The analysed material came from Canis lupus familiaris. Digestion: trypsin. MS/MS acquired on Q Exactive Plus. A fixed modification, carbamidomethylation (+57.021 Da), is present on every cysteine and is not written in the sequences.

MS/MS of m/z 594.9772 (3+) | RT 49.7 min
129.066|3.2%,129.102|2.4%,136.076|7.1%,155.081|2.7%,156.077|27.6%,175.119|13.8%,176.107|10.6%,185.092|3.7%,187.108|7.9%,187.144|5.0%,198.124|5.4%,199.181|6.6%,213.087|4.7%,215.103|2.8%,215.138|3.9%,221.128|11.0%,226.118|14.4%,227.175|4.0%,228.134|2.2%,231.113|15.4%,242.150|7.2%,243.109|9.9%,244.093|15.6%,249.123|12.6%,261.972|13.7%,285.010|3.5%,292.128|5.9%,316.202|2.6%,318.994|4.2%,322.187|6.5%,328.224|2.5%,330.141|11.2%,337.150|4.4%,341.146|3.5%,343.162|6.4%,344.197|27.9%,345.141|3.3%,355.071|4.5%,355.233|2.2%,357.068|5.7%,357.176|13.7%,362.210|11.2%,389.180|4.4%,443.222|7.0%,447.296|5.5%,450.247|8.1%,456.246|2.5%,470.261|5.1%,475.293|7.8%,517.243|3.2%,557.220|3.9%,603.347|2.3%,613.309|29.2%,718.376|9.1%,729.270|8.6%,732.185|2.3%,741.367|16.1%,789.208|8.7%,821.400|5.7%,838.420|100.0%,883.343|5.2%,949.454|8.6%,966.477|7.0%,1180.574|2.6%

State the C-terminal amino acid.
That is arginine (R).

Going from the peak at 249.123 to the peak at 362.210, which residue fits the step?
Measured gap 113.087 versus residue mass 113.084: a match to leucine or isoleucine (L/I).

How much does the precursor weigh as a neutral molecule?
1781.910 Da, found by subtracting 1.00728 from the m/z and multiplying the difference by 3.

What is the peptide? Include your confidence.
FTIIQDVQPQYQFR
Confidence: 0.99
Alternatives: n/a

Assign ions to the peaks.
175.119 y1, 322.187 y2, 450.247 y3, 613.309 y4, 741.367 y5, 838.420 y6, 966.477 y7, 1180.574 y9, 249.123 b2, 362.210 b3, 475.293 b4, 603.347 b5, 718.376 b6, 821.400 y6-NH3, 949.454 y7-NH3, 231.113 b2-H2O, 344.197 b3-H2O, 221.128 a2, 447.296 a4, 187.108 DV-CO internal, 187.144 TI-CO internal, 198.124 QP-CO internal, 199.181 II-CO internal, 215.103 DV internal, 215.138 TI internal, 226.118 QP internal, 227.175 II internal, 228.134 VQ internal, 242.150 IQ internal, 244.093 QD internal, 292.128 QY internal, 328.224 TII internal, 343.162 QDV internal, 355.233 IIQ internal, 357.176 IQD internal, 389.180 PQY internal, 456.246 IQDV internal, 470.261 IIQD internal, 517.243 QPQY internal, 136.076 imm. Y

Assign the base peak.
What appears at m/z 838.420 is y6, namely the last 6 residues (PQYQFR), charge 1+.